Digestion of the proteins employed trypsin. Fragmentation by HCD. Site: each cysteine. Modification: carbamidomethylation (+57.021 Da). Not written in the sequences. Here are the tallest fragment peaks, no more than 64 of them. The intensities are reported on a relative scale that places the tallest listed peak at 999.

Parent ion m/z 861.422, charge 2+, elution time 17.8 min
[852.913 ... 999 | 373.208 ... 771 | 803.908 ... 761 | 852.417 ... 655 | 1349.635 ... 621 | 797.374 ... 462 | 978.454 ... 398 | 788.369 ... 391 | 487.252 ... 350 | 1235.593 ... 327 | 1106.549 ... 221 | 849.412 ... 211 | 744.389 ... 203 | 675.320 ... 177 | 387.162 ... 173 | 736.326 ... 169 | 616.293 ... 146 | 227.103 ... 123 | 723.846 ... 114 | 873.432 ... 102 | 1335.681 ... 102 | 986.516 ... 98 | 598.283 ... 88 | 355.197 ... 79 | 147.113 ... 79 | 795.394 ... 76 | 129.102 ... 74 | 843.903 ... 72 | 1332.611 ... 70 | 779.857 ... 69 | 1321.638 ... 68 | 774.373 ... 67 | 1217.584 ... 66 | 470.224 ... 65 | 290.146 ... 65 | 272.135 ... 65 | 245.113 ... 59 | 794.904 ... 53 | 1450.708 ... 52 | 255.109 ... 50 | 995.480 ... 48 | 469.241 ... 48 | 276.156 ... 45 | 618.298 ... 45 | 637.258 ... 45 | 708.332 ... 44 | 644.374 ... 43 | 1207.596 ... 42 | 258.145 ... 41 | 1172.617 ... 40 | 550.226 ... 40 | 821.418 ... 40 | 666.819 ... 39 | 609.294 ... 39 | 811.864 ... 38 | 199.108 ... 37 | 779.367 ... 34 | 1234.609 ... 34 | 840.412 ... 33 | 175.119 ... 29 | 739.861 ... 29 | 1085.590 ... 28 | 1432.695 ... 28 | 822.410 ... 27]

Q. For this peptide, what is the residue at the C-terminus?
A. Lysine, symbol K.

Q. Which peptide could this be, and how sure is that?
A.
1. DRDYSVLEKENPEK (0.99)

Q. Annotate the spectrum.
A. y1-H2O at 129.102, y1 at 147.113, internal PE-CO at 199.108, internal PE at 227.103, b2-NH3 at 255.109, y2-H2O at 258.145, b2 at 272.135, y2 at 276.156, y3-H2O at 355.197, y3 at 373.208, b3 at 387.162, y4-H2O at 469.241, y4-NH3 at 470.224, y4 at 487.252, b4 at 550.226, y5-H2O at 598.283, b10-H2O^2 at 609.294, y5 at 616.293, b10^2 at 618.298, b5 at 637.258, b11^2 at 675.320, a6 at 708.332, b12^2 at 723.846, b6 at 736.326, y6 at 744.389, b13-H2O^2 at 779.367, b13-NH3^2 at 779.857, b13^2 at 788.369, y13-H2O^2 at 794.904, y13-NH3^2 at 795.394, y13^2 at 803.908, a7 at 821.418, b7 at 849.412, prec-H2O^2 at 852.417, prec-NH3^2 at 852.913, y7 at 873.432, b8 at 978.454, y8 at 986.516, y9 at 1085.590, b9 at 1106.549, y10 at 1172.617, a10 at 1207.596, b10-H2O at 1217.584, b10 at 1235.593, a11 at 1321.638, b11-NH3 at 1332.611, y11 at 1335.681, b11 at 1349.635, y12-H2O at 1432.695, y12 at 1450.708

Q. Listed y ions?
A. y1, y2, y3, y4, y5, y6, y7, y8, y9, y10, y11, y12 and y13.

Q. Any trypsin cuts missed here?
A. The enzyme failed to cut after R2 and K9, giving a count of 2.

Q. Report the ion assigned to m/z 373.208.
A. The ion y3 gives the peak at m/z 373.208; it corresponds to the last 3 residues (PEK), charge 1+.